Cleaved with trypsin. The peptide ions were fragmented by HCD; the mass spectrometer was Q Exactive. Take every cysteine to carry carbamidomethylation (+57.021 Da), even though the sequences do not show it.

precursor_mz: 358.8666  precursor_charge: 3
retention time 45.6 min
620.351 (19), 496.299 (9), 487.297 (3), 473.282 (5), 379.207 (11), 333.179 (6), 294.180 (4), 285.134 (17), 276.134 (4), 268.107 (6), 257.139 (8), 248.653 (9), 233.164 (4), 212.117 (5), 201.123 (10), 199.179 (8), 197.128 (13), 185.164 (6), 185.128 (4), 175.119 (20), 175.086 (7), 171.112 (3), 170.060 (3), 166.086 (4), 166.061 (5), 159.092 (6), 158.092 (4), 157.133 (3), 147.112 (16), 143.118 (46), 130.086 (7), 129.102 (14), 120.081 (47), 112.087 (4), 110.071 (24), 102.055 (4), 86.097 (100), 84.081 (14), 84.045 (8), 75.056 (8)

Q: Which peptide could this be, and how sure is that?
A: GIFHFQLGR, 0.99

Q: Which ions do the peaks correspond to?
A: imm. Q-NH3 = 84.045, imm. L/I = 86.097, imm. H = 110.071, imm. R-NH3 = 112.087, imm. F = 120.081, a2 = 143.118, y1-NH3 = 158.092, b2 = 171.112, y1 = 175.119, int FH-CO = 257.139, int FQ = 276.134, int FH = 285.134, y6^2+ = 379.207, y4 = 473.282, y5 = 620.351

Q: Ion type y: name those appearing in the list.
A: y1, y4, y5 and y6.

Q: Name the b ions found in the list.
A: b2.

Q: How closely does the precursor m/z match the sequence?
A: The computed m/z is 358.8663; the error is therefore +0.9 ppm.

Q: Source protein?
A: RNA polymerase II subunit A C-terminal domain phosphatase (CTDP1, Q9Y5B0), residues 208 to 216.